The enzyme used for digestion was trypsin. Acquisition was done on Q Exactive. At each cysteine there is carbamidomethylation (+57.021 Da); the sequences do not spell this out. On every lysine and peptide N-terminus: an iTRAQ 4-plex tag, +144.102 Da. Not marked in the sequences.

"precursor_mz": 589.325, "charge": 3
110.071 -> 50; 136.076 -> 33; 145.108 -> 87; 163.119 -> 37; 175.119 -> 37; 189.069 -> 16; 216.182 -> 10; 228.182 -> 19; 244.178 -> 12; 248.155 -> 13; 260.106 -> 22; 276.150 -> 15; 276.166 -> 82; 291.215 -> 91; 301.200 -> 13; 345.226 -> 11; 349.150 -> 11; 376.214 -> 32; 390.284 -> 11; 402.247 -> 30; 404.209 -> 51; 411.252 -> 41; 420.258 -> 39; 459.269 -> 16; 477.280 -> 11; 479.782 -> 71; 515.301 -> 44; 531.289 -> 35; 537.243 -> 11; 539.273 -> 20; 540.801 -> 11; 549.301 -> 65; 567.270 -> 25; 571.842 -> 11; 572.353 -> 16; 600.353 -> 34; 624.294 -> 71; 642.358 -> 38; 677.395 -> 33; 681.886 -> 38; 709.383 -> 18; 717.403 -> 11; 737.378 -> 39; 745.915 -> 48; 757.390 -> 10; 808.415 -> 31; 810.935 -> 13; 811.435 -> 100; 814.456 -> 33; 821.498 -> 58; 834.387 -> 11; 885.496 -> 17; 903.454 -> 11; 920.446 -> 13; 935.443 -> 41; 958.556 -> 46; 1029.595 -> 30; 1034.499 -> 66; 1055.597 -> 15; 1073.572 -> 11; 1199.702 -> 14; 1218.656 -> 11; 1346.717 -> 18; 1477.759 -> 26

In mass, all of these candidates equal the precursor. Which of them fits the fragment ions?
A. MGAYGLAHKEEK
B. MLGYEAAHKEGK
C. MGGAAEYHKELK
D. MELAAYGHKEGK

Option A, MGAYGLAHKEEK. Series b and y, matched ions: 22 for A, 4 for B, 4 for C and 4 for D.

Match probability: 0.99
Peak assignments: y1 at 291.22, y2 at 420.26, y3 at 549.30, y4 at 821.50, y4^2 at 411.25, y5 at 958.56, y5^2 at 479.78, y6 at 1029.60, y6^2 at 515.30, y7^2 at 571.84, y8 at 1199.70, y8^2 at 600.35, y9^2 at 681.89, y10^2 at 717.40, y11^2 at 745.92, b1 at 276.15, b3 at 404.21, b4 at 567.27, b5 at 624.29, b6 at 737.38, b7 at 808.42, b10 at 1346.72, y2-18 at 402.25, y3-18 at 531.29, a1 at 248.16, a3 at 376.21, a6 at 709.38, int. GAYG at 349.15, imm H at 110.07, imm Y at 136.08, intact tag at 145.11